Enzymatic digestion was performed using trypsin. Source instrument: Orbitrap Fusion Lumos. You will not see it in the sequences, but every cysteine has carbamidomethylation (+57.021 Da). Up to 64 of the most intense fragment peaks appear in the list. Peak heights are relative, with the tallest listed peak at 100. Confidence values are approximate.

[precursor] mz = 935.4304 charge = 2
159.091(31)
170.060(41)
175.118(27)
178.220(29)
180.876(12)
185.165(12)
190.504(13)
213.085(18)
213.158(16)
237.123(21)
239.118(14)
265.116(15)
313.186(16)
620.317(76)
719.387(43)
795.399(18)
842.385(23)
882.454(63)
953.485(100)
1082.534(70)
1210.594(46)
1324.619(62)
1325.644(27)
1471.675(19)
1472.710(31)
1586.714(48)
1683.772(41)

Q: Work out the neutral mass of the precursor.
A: A neutral mass of 1868.846 Da follows from (m/z − 1.00728) × 2.

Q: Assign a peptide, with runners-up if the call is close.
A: WPDFNQEAYVGGTMVR
Confidence: firm, 99%
Could also be: none found

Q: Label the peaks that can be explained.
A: {"y1": 175.12, "y6": 620.32, "y7": 719.39, "y8": 882.45, "y9": 953.49, "y10": 1082.53, "y11": 1210.59, "y12": 1324.62, "y13": 1471.68, "y14": 1586.71, "y15": 1683.77, "y15++": 842.39, "internal PD": 213.09, "imm W": 159.09}

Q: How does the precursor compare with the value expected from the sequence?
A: Calculated m/z: 935.4331; error: -2.8 ppm.

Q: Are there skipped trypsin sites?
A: None were missed.

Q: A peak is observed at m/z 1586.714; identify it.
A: The ion y14 accounts for m/z 1586.714: the last 14 residues (DFNQEAYVGGTMVR), charge 1+.

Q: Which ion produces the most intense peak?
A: m/z: 953.485 | Ion: y9 | Description: the last 9 residues (AYVGGTMVR), charge 1+